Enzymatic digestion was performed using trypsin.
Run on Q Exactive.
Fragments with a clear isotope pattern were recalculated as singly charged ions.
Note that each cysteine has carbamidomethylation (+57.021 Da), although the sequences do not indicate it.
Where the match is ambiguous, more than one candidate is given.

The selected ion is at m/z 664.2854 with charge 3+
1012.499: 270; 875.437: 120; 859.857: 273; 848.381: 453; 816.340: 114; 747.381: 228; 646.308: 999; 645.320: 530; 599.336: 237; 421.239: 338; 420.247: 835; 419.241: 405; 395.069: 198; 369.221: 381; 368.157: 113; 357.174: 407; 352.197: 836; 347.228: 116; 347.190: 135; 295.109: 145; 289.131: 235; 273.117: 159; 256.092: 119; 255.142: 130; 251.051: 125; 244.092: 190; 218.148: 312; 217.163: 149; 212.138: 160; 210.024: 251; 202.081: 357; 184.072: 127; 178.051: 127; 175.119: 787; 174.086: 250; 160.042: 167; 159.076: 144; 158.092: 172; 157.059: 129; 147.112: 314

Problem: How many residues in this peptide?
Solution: Peptide length = 18 residues.

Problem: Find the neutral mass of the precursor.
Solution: By the relation M = (m/z − 1.00728) × 3, M is 1989.834 Da.

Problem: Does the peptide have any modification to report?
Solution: No modification to report.

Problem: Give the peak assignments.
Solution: y1 +K (147.112), y2 +A (218.148), y3 +E (347.190), y7 (747.381), y8 +Q (875.437), y9 +H (1012.499), y14++ (816.340), y15++ +S (859.857), b2 +NS (202.081), b3 +A (273.117), b2-H2O (184.072), b3-NH3 (256.092), a2 (174.086)

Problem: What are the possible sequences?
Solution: NSASSCDQEHQSALEEAK
Estimated probability: 99%

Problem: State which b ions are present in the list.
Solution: b2 and b3.

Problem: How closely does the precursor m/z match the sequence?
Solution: With a calculated m/z of 664.2851, the error comes to +0.5 ppm.

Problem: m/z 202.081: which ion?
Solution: The peak at m/z 202.081 is assigned to b2, which represents the first 2 residues (NS), charge 1+.